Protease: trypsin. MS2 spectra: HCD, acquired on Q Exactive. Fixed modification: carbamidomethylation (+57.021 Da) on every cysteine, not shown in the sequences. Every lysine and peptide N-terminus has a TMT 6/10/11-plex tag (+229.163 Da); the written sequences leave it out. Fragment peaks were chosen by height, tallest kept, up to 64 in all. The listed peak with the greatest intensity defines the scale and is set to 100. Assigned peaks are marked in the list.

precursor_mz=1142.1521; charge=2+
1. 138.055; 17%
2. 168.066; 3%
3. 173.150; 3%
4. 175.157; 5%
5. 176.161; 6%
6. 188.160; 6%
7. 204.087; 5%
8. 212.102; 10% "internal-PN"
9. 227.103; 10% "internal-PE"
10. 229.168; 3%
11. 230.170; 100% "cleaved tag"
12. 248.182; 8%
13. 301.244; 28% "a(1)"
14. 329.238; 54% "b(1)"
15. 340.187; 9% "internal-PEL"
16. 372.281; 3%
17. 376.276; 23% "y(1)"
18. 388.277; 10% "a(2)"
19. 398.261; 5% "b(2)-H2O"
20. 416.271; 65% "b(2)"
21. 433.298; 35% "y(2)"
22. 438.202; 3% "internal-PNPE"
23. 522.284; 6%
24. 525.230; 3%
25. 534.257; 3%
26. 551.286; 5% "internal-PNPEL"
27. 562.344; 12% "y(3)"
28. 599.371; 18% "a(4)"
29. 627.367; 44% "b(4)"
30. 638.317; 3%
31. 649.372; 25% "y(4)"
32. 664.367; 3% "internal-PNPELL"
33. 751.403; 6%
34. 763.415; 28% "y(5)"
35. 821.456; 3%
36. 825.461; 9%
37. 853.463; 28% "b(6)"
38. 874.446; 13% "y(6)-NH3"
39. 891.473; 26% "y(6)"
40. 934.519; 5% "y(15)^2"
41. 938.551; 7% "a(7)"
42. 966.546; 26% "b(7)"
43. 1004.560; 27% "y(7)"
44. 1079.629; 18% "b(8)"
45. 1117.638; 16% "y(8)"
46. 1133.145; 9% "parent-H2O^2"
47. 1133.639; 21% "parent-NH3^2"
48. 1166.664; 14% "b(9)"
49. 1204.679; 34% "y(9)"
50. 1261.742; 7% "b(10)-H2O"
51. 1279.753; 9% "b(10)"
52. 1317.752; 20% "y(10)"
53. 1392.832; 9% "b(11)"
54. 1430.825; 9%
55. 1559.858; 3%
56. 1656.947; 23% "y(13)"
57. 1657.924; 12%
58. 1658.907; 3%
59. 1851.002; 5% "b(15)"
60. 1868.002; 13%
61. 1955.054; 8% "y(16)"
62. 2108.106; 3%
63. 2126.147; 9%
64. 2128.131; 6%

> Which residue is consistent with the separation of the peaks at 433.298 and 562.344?
Observed 129.046, residue mass 129.043, matched to glutamate (E).

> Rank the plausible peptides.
{"VSPNPELLSLLQNSEGK": "99%"}

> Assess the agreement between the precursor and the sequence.
theoretical_mz=1142.1517; error=+0.4 ppm.

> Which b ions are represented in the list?
b1, b2, b4, b6, b7, b8, b9, b10, b11 and b15.

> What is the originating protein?
Synaptopodin-2 (SYNPO2, Q9UMS6), residues 704 to 720.